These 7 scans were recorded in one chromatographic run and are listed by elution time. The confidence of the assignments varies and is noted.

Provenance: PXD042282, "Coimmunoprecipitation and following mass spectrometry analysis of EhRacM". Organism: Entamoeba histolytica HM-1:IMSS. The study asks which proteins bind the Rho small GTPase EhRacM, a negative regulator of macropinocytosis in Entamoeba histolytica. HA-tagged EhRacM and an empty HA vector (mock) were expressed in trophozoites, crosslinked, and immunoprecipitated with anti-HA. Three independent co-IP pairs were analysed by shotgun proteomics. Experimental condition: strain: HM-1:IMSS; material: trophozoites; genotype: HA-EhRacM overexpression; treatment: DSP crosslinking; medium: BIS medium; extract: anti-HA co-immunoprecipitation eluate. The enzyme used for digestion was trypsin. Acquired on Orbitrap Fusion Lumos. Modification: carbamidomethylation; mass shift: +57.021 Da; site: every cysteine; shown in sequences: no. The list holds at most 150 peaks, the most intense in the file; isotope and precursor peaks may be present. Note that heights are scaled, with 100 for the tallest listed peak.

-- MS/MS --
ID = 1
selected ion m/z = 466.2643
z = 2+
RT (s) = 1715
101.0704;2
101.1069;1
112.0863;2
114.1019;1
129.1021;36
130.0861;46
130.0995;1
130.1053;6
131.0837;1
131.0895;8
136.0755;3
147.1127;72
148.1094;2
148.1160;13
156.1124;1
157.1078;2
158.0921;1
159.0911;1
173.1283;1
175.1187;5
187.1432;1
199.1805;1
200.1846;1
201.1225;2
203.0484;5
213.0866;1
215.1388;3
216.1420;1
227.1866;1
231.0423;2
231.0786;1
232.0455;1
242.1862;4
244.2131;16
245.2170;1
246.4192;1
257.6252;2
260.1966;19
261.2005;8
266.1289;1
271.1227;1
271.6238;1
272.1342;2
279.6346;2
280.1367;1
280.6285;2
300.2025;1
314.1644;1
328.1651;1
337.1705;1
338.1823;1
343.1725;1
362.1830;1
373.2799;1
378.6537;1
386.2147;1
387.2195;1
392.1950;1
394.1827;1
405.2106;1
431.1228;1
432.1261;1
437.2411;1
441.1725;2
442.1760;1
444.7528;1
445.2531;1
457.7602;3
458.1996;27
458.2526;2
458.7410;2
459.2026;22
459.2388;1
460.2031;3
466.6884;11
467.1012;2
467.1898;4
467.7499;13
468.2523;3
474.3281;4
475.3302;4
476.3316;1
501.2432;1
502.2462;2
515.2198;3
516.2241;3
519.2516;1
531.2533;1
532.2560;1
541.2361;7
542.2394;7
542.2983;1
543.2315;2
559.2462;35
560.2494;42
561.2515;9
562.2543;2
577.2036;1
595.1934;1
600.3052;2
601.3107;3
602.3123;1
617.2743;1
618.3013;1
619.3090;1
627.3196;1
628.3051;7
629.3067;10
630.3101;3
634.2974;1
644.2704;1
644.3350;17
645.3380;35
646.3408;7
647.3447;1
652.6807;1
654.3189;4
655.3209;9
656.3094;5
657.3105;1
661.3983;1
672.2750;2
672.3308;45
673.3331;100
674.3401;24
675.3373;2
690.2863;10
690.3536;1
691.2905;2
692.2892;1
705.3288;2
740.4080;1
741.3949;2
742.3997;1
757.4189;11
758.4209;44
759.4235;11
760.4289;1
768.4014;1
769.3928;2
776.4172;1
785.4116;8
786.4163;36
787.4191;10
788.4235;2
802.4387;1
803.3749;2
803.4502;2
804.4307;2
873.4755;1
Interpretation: no reliable match
Precursor neutral mass: 930.514 Da

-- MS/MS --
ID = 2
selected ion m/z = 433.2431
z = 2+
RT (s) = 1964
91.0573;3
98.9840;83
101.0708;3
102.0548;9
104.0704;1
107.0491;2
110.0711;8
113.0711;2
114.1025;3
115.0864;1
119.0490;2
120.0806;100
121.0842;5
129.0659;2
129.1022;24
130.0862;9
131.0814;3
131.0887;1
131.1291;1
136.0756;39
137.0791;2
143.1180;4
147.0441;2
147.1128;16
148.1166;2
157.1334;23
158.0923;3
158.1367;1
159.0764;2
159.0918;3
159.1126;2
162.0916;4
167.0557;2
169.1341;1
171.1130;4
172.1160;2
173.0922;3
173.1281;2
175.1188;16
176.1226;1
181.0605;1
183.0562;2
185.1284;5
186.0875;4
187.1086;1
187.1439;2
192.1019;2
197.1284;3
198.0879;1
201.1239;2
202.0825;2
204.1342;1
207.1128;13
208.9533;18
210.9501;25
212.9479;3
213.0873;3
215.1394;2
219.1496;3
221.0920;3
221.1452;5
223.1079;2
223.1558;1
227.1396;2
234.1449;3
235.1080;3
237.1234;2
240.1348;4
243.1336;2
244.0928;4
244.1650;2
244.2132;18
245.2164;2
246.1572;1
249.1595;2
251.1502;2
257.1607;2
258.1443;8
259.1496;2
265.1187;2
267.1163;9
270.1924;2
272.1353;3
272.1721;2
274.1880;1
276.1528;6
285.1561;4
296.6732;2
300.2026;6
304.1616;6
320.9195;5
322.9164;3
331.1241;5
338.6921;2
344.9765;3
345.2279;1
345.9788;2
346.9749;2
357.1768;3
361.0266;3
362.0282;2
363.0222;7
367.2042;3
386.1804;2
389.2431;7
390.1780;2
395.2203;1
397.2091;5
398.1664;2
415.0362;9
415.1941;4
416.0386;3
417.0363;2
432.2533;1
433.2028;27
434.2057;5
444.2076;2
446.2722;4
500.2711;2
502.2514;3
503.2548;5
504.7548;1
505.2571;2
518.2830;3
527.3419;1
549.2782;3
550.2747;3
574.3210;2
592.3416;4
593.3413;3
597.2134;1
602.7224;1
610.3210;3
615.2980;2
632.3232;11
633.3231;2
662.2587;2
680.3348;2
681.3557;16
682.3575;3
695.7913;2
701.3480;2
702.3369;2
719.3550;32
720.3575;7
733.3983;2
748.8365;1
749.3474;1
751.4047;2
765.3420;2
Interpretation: AIANVYSK (65%) / something unlisted (35%)
Precursor neutral mass: 864.472 Da
Interpreted peaks: 129.1022 y1-H2O, 130.0862 y1-NH3, 131.0887 y1-NH3 isotope, 136.0756 Y immonium, 137.0791 Y immonium isotope, 147.1128 y1, 148.1166 y1 isotope, 157.1334 a2, 158.1367 a2 isotope, 185.1284 b2, 234.1449 y2, 397.2091 y3, 610.3210 y5, 681.3557 y6, 682.3575 y6 isotope

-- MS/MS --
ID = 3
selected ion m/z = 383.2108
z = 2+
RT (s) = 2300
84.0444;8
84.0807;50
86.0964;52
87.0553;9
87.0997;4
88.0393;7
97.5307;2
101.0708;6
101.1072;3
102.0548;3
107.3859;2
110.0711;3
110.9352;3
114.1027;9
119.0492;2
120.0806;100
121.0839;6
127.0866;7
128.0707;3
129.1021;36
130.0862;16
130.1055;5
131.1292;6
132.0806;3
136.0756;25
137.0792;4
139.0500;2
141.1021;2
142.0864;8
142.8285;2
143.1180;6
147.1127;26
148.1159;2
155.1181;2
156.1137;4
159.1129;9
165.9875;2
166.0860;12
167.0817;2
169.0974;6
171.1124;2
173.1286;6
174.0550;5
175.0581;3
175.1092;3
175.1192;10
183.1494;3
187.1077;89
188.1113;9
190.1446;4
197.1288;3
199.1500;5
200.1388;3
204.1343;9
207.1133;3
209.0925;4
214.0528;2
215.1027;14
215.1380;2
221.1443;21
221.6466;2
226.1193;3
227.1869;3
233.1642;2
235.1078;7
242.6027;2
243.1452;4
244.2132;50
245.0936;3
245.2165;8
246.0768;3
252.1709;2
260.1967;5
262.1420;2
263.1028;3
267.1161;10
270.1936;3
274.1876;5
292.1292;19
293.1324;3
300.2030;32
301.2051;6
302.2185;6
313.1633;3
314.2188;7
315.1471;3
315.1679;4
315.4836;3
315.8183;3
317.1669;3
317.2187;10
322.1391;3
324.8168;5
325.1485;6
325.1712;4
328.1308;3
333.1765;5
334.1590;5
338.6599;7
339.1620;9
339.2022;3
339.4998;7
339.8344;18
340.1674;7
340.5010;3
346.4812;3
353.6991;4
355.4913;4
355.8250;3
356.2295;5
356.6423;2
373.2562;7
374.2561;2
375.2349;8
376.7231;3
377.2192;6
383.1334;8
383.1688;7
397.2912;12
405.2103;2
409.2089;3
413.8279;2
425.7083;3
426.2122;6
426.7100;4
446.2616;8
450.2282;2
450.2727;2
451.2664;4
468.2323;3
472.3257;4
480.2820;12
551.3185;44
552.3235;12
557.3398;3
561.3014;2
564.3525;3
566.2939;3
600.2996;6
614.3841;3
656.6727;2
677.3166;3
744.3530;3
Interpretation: DVAYGIK (85%) / something unlisted (15%)
Mass error: +0.3 ppm | Explained intensity: 38% | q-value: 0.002 | Precursor neutral mass: 764.407 Da
Interpreted peaks: 84.0807 K-NH3 immonium, 86.0964 L/I immonium, 87.0997 L/I immonium isotope, 88.0393 a1, 101.1072 K immonium, 129.1021 y1-H2O, 130.0862 y1-NH3, 130.1055 y1-H2O isotope, 136.0756 Y immonium, 137.0792 Y immonium isotope, 147.1127 y1, 148.1159 y1 isotope, 187.1077 a2, 188.1113 a2 isotope, 215.1027 b2, 260.1967 y2, 292.1292 internal-AYG, 293.1324 internal-AYG isotope, 317.2187 y3, 405.2103 internal-AYGI, 480.2820 y4, 551.3185 y5, 552.3235 y5 isotope

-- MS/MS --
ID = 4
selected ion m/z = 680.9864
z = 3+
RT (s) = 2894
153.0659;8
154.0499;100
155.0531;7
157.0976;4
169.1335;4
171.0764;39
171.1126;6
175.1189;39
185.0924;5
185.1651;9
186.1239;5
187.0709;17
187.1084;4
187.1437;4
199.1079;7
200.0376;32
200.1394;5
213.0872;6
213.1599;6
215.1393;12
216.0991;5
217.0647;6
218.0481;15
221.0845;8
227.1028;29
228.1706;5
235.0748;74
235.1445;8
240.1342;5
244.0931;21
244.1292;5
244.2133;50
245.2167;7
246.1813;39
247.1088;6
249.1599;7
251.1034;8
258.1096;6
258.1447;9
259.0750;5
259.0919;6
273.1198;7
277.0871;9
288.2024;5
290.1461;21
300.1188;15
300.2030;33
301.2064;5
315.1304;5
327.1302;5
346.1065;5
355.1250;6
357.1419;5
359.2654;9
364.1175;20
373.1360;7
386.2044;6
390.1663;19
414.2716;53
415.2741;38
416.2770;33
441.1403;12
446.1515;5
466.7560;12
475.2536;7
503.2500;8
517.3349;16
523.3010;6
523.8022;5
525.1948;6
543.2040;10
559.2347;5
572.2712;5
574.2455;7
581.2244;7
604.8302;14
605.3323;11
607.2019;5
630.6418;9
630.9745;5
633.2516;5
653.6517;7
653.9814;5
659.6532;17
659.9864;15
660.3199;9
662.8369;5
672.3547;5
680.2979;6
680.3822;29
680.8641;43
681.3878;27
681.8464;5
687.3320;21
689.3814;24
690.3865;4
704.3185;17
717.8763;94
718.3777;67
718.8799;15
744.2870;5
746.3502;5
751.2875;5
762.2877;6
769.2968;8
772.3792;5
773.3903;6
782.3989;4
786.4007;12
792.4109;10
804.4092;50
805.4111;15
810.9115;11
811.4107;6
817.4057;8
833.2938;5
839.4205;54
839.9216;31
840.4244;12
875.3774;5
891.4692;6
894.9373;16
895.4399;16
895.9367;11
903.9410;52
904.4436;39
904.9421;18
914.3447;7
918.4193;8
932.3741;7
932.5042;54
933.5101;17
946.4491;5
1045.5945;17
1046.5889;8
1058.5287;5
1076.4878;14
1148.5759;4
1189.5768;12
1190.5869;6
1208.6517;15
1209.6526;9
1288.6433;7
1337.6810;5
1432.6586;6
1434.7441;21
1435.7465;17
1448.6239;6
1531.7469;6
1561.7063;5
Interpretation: SM(+15.99)EGGEPEYIKNGDSALVK at M+1 (75%) / something unlisted (25%)
Precursor neutral mass: 2039.937 Da (M+1 peak)
Interpreted peaks: 171.0764 b2-CH4SO, 217.0647 b2-H2O, 228.1706 y2-H2O, 235.0748 b2, 246.1813 y2, 300.1188 b3-CH4SO, 346.1065 b3-H2O, 357.1419 b4-CH4SO, 359.2654 y3, 364.1175 b3, 517.3349 y5, 543.2040 b6-CH4SO, 607.2019 b6, 672.3547 y7-NH3, 689.3814 y7, 690.3865 y7 isotope, 769.2968 b8-CH4SO, 773.3903 y14-NH3^2, 786.4007 y8-NH3, 833.2938 b8, 894.9373 y17-NH3^2, 895.4399 y17-NH3^2 isotope, 895.9367 y17-NH3^2 2nd isotope

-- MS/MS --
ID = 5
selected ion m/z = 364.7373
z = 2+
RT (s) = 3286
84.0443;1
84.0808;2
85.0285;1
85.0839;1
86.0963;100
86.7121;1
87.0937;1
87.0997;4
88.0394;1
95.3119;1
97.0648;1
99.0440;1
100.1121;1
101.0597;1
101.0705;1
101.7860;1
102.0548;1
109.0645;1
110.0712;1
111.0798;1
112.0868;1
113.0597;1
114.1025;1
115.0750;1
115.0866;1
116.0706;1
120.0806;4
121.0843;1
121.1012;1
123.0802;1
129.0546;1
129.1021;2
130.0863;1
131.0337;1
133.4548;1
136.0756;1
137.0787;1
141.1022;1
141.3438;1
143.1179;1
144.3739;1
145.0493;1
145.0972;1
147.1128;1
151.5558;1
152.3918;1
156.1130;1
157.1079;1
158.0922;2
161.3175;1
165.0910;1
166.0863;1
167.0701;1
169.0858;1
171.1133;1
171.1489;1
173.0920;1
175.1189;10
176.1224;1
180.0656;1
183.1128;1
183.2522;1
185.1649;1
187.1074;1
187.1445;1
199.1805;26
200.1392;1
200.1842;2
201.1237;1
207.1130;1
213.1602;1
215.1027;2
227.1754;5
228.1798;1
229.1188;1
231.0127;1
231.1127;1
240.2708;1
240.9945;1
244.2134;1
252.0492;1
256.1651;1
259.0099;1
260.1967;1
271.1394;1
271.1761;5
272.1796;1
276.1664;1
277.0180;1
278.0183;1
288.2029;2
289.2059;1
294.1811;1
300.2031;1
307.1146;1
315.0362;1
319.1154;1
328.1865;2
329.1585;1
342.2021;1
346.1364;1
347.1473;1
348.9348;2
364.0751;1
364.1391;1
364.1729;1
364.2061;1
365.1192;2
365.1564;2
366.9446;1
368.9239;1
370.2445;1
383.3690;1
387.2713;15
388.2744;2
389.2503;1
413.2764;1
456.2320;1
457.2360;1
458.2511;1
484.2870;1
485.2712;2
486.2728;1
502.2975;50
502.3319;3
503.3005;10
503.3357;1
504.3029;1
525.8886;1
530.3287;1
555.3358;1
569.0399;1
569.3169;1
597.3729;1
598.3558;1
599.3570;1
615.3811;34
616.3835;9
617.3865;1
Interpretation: IIINGAK (30%) / LIQGGLK (20%) / something unlisted (50%)
The evidence is split between these peptides.
Precursor neutral mass: 727.460 Da
Interpreted peaks (best match): 84.0808 K-NH3 immonium, 85.0839 K-NH3 immonium isotope, 86.0963 L/I immonium, 87.0997 L/I immonium isotope, 129.1021 y1-H2O, 130.0863 y1-NH3, 147.1128 y1, 199.1805 a2, 200.1392 y2-H2O, 200.1842 a2 isotope, 201.1237 y2-NH3, 227.1754 b2, 228.1798 b2 isotope, 485.2712 y5-NH3, 486.2728 y5-NH3 isotope, 502.2975 y5, 503.3005 y5 isotope, 504.3029 y5 2nd isotope, 598.3558 y6-NH3, 599.3570 y6-NH3 isotope, 615.3811 y6, 616.3835 y6 isotope, 617.3865 y6 2nd isotope

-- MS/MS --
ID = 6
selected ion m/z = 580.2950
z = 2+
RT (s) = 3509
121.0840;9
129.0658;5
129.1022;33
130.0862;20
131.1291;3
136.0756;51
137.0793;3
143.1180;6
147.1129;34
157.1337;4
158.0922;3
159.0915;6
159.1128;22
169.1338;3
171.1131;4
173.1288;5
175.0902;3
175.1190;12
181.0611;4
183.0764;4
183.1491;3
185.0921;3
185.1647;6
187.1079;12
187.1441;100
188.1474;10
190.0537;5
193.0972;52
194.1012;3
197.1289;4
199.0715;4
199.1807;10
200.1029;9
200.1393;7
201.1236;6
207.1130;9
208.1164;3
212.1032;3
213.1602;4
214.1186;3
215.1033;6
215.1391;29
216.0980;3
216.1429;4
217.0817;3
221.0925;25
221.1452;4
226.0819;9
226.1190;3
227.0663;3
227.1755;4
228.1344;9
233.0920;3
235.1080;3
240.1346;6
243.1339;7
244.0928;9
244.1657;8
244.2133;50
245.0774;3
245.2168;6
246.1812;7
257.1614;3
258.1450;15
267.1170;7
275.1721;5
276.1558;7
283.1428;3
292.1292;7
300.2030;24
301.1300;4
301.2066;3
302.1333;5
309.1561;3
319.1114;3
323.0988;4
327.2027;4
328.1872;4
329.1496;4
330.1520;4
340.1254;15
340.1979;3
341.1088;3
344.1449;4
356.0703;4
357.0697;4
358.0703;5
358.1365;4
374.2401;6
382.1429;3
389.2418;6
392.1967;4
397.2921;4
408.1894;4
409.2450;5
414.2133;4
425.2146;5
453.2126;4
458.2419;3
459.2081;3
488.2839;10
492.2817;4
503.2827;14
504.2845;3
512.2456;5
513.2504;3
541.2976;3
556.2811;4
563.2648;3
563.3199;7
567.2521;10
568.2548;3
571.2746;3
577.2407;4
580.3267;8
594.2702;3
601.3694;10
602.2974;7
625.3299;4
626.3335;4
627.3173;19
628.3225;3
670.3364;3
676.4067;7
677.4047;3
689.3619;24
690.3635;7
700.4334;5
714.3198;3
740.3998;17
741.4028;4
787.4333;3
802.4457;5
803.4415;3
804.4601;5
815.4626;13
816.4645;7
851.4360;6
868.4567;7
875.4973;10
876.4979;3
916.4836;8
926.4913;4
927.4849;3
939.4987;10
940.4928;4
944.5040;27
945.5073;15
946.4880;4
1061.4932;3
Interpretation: GYAQLAM(+15.99)YVK (99%)
Mass error: +1.0 ppm | Explained intensity: 28% | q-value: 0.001 | Precursor neutral mass: 1158.575 Da
Interpreted peaks: 129.1022 y1-H2O, 130.0862 y1-NH3, 136.0756 Y immonium, 137.0793 Y immonium isotope, 147.1129 y1, 193.0972 a2, 194.1012 a2 isotope, 221.0925 b2, 246.1812 y2, 292.1292 b3, 382.1429 internal-AM(+15.99)Y, 409.2450 y3, 492.2817 y4-CH4SO, 556.2811 y4, 563.3199 y5-CH4SO, 627.3173 y5, 628.3225 y5 isotope, 676.4067 y6-CH4SO, 677.4047 y6-CH4SO isotope, 740.3998 y6, 741.4028 y6 isotope, 804.4601 y7-CH4SO, 851.4360 y7-NH3, 868.4567 y7, 875.4973 y8-CH4SO, 876.4979 y8-CH4SO isotope, 939.4987 y8
Likely also present: TLEDVLNVQK/2 at m/z 579.82, with 215.1391 b2, 275.1721 y2, 374.2401 y3, 459.2081 b4, 488.2839 y4, 601.3694 y5, 700.4334 y6, 815.4626 y7, 944.5040 y8

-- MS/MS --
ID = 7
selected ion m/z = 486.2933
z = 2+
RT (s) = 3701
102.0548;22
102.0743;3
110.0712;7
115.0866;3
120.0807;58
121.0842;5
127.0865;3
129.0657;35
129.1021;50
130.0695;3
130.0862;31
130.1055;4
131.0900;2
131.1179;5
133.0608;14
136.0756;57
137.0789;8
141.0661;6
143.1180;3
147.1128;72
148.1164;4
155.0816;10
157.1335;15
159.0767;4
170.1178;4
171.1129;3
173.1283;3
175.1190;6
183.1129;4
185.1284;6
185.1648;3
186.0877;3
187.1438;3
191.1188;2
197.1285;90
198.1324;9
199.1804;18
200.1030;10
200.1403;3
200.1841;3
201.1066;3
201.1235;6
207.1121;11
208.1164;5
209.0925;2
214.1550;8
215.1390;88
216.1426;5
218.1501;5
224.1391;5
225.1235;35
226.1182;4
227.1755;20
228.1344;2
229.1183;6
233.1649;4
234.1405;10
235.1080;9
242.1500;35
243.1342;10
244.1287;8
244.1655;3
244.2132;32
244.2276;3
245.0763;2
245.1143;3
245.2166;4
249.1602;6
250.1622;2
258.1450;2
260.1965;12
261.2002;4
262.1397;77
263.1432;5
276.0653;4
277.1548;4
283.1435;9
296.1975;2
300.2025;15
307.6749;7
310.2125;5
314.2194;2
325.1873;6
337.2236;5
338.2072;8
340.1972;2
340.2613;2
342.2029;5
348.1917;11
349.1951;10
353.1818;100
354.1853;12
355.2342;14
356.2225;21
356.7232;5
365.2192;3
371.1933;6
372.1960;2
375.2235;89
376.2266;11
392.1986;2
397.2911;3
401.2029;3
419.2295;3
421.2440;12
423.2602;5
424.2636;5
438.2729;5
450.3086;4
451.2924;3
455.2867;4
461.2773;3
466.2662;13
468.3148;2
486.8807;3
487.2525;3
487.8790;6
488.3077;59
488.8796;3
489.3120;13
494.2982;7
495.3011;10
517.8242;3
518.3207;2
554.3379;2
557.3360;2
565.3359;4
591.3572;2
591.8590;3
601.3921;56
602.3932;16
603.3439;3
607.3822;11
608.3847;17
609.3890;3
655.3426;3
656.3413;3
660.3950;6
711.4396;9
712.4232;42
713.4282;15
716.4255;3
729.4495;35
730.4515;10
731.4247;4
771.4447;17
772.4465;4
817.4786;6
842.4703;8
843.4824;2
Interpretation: ELQLILDK (98%)
Mass error: +2.2 ppm | Explained intensity: 57% | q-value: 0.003 | Precursor neutral mass: 970.572 Da
Interpreted peaks: 102.0548 a1, 129.1021 y1-H2O, 130.0862 y1-NH3, 130.1055 y1-H2O isotope, 131.0900 y1-NH3 isotope, 147.1128 y1, 148.1164 y1 isotope, 199.1804 internal-LI-CO, 200.1841 internal-LI-CO isotope, 201.1235 internal-LD-CO, 214.1550 internal-LQ-CO, 215.1390 a2, 216.1426 a2 isotope, 225.1235 b2-H2O, 227.1755 internal-LI, 229.1183 internal-LD, 242.1500 internal-LQ, 243.1342 b2, 244.1287 y2-H2O, 245.1143 y2-NH3, 262.1397 y2, 263.1432 y2 isotope, 340.2613 internal-LIL, 342.2029 internal-ILD, 353.1818 b3-H2O, 354.1853 b3-H2O isotope, 355.2342 internal-LQL, 356.2225 y6-H2O^2, 356.7232 y6-H2O^2 isotope, 371.1933 b3, 372.1960 b3 isotope, 375.2235 y3, 376.2266 y3 isotope, 455.2867 internal-LILD, 466.2662 b4-H2O, 468.3148 internal-LQLI, 488.3077 y4, 489.3120 y4 isotope, 601.3921 y5, 602.3932 y5 isotope, 711.4396 y6-H2O, 712.4232 y6-NH3, 713.4282 y6-NH3 isotope, 729.4495 y6, 730.4515 y6 isotope
Likely also present: GAAYLAYLK/2 at m/z 485.27, with 129.0657 b2, 200.1030 b3, 260.1965 y2, 423.2602 y3, 494.2982 y4, 607.3822 y5